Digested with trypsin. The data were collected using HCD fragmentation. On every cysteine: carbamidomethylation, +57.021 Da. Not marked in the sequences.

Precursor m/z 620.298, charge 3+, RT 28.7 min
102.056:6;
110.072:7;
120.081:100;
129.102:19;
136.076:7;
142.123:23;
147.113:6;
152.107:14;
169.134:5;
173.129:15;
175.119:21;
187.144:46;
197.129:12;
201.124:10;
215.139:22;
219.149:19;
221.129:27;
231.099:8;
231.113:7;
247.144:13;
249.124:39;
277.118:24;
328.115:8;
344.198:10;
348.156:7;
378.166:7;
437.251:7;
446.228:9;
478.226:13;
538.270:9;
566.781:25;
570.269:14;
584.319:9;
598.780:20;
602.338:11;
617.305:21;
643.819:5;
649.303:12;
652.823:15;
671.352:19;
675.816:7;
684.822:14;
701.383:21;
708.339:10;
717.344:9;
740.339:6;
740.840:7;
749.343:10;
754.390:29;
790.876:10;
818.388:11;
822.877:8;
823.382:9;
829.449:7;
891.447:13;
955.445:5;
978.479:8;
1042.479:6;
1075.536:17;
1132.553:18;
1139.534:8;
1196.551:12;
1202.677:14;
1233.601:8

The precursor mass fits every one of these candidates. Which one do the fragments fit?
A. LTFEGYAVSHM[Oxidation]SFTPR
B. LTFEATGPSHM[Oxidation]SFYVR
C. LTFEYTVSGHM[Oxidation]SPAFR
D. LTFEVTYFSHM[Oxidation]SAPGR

Final answer: B, LTFEATGPSHM[Oxidation]SFYVR.

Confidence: 99%
Annotated peaks: 102.056 (E immonium) | 110.072 (H immonium) | 120.081 (F immonium) | 136.076 (Y immonium) | 175.119 (y1) | 187.144 (a2) | 197.129 (b2-H2O) | 215.139 (b2) | 221.129 (internal-TF-CO) | 231.113 (internal-TF-H2O) | 249.124 (internal-TF) | 277.118 (internal-FE) | 344.198 (b3-H2O) | 348.156 (internal-FEA) | 378.166 (internal-TFE) | 437.251 (y3) | 446.228 (y7-CH4SO++) | 478.226 (y7++) | 538.270 (y9-CH4SO++) | 566.781 (y10-CH4SO++) | 570.269 (y9++) | 584.319 (y4) | 598.780 (y10++) | 617.305 (y11-CH4SO++) | 649.303 (y11++) | 652.823 (y12-CH4SO++) | 671.352 (y5) | 675.816 (y12-H2O++) | 684.822 (y12++) | 717.344 (y13-CH4SO++) | 740.339 (y13-H2O++) | 740.840 (y13-H2O++ M+1) | 749.343 (y13++) | 754.390 (y6-CH4SO) | 790.876 (y14-CH4SO++) | 818.388 (y6) | 822.877 (y14++) | 823.382 (y14++ M+1) | 891.447 (y7-CH4SO) | 955.445 (y7) | 978.479 (y8-CH4SO) | 1042.479 (y8) | 1075.536 (y9-CH4SO) | 1132.553 (y10-CH4SO) | 1139.534 (y9) | 1196.551 (y10) | 1233.601 (y11-CH4SO)